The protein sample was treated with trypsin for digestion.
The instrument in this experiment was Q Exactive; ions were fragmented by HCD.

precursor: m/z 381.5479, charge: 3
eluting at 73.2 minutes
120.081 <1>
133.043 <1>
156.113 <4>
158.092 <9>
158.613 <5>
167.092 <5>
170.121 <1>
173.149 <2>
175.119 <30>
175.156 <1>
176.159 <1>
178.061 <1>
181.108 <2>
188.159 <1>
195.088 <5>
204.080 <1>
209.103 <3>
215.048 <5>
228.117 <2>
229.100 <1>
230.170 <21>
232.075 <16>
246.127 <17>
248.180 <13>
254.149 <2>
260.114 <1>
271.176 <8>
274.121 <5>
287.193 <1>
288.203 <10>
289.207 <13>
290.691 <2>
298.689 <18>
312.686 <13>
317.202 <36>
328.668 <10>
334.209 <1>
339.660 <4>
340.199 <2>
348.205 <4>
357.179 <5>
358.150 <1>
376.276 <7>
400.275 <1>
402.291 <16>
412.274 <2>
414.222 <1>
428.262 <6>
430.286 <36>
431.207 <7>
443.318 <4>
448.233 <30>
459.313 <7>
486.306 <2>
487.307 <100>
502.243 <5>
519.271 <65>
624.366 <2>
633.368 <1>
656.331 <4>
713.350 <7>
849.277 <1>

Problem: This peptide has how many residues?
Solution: 8 amino acid residues.

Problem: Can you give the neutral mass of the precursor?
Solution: M = (m/z − 1.00728) × 3 = 1141.622 Da.

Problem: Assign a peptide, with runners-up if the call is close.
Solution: [+229.1629]-SLGHAC[+57.0215]IR [high, 99%]

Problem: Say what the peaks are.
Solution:
175.119 y1
288.203 y2
448.233 y3
519.271 y4
656.331 y5
328.668 y5(2+)
713.350 y6
357.179 y6(2+)
317.202 b1
430.286 b2
487.307 b3
624.366 b4
312.686 b4(2+)
348.205 b5(2+)
158.092 y1-NH3
271.176 y2-NH3
431.207 y3-NH3
502.243 y4-NH3
412.274 b2-H2O
289.207 a1
402.291 a2
459.313 a3
167.092 int GH-CO
181.108 int HA-CO
195.088 int GH
204.080 int AC[+57.0215]-CO
209.103 int HA
232.075 int AC[+57.0215]
246.127 int C[+57.0215]I-CO
274.121 int C[+57.0215]I
133.043 imm. C(cam)
230.170 intact tag

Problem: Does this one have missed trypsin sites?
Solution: Count: 0.

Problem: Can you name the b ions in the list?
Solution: b1, b2, b3, b4 and b5.

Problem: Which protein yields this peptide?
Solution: Palmitoyl-protein thioesterase ABHD10, mitochondrial (ABHD10, Q9NUJ1), residues 102 to 109.

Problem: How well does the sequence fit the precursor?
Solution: The theoretical value, m/z 381.5482, yields a relative error of -0.9 ppm.